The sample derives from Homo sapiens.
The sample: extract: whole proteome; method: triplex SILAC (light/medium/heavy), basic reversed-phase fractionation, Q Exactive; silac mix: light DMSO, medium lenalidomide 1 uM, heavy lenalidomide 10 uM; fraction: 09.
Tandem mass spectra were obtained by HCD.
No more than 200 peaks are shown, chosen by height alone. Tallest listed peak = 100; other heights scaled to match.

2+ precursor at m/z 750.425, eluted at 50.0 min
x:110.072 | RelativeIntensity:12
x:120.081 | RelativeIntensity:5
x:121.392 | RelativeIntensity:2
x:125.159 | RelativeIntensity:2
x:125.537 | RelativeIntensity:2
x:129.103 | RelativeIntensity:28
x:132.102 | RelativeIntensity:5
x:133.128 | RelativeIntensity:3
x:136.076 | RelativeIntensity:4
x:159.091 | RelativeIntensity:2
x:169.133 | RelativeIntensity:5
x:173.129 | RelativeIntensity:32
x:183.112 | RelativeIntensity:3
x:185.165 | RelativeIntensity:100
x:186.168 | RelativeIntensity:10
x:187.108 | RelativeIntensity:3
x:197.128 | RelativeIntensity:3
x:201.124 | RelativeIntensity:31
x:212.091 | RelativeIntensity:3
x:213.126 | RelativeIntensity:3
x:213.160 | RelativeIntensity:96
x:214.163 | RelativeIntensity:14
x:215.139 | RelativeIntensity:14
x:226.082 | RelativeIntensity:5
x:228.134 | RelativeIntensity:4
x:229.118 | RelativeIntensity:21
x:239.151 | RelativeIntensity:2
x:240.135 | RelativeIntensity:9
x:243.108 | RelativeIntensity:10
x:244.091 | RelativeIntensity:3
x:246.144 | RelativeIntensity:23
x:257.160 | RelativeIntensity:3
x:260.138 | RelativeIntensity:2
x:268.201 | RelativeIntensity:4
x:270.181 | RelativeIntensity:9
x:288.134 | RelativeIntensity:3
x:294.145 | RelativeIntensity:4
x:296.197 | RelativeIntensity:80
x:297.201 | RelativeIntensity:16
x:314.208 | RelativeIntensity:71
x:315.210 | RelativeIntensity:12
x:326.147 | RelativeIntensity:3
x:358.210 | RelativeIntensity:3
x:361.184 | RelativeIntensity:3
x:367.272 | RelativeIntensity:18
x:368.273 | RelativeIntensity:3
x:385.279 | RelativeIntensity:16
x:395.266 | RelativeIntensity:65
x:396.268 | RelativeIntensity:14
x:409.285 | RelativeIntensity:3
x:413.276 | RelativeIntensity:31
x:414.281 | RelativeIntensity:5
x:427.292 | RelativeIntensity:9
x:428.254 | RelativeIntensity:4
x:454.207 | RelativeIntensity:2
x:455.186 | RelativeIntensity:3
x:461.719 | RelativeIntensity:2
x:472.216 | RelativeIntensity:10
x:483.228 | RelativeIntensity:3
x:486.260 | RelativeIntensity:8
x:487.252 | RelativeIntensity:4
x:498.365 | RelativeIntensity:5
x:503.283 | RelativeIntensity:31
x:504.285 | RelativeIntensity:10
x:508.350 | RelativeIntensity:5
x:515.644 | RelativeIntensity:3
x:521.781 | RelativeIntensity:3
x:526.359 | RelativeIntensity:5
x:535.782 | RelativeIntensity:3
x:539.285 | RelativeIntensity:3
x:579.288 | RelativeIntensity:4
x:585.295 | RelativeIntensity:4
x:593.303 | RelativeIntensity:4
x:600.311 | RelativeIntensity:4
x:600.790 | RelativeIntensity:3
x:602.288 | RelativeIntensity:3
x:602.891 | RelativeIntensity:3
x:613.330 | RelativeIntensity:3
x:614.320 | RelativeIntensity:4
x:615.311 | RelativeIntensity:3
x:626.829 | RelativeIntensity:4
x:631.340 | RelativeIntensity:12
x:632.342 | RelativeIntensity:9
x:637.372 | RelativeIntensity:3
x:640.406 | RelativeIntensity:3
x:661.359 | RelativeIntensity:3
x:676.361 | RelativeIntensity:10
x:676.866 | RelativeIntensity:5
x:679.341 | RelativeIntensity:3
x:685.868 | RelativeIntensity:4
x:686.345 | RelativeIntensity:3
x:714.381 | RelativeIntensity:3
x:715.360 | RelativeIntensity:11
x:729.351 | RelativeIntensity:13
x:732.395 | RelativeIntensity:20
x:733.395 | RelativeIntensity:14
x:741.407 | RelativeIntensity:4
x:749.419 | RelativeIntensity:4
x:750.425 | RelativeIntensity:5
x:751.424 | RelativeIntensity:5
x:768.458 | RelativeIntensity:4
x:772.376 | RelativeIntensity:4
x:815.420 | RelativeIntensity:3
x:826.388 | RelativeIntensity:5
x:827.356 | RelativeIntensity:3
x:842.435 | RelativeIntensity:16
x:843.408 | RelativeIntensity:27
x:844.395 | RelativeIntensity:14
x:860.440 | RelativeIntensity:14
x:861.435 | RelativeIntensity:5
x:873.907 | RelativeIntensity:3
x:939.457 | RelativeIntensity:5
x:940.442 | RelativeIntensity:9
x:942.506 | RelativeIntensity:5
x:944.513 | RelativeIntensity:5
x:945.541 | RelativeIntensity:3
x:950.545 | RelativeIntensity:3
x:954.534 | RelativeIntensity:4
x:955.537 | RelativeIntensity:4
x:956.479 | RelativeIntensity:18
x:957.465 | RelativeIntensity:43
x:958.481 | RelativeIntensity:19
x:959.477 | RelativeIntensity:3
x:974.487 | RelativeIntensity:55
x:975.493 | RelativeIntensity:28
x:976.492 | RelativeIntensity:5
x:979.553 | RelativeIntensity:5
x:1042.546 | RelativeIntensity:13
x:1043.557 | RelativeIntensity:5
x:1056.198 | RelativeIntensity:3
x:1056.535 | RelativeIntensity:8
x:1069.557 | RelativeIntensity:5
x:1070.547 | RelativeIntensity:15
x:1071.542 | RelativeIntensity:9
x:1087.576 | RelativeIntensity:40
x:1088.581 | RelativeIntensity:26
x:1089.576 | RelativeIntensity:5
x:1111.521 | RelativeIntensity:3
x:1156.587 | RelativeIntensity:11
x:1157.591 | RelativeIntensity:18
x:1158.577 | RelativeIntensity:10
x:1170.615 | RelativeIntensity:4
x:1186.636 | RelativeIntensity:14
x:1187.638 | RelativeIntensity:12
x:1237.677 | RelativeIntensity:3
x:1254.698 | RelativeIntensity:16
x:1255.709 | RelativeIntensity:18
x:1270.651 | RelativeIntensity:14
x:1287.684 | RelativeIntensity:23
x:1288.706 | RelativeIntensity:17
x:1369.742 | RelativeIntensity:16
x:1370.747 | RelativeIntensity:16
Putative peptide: VLTVINQTQKENL
Reliability: 99%
Mods: none
Chemical formula: C65H114N18O22
Intensity explained: 74%
Bond coverage: 10 of 12
Species: Homo sapiens
Peak labels:
132.10  y1
246.14  y2
503.28  y4
631.34  y5
732.40  y6
860.44  y7
974.49  y8
1087.58  y9
1186.64  y10
1287.68  y11
213.16  b2
314.21  b3
413.28  b4
526.36  b5
640.41  b6
768.46  b7
1254.70  b11
228.13  y2-H2O
229.12  y2-NH3
486.26  y4-NH3
613.33  y5-H2O
614.32  y5-NH3
714.38  y6-H2O
715.36  y6-NH3
842.44  y7-H2O
843.41  y7-NH3
956.48  y8-H2O
957.47  y8-NH3
1069.56  y9-H2O
1070.55  y9-NH3
535.78  y9-NH3++
1270.65  y11-NH3
296.20  b3-H2O
395.27  b4-H2O
508.35  b5-H2O
979.55  b9-H2O
1237.68  b11-NH3
676.36  b12-NH3++
185.17  a2
385.28  a4
498.37  a5
741.41  precursor-H2O++
750.43  precursor++
173.13  int. TV-CO
183.11  int. TV-H2O
197.13  int. LT-H2O
201.12  int. TV
215.14  int. LT
226.08  int. EN-H2O
243.11  int. NQ
244.09  int. EN
257.16  int. QK
358.21  int. TQK
427.29  int. LTVI
472.22  int. NQTQ
487.25  int. TQKE
186.17  a2 isotope
214.16  b2 isotope
297.20  b3-H2O isotope
315.21  b3 isotope
396.27  b4-H2O isotope
414.28  b4 isotope
504.29  y4 isotope
632.34  y5 isotope
676.87  b12-NH3++ isotope
733.40  y6 isotope
975.49  y8 isotope
976.49  y8 2nd isotope
1071.54  y9-NH3 isotope
1088.58  y9 isotope
1089.58  y9 2nd isotope
1187.64  y10 isotope
1255.71  b11 isotope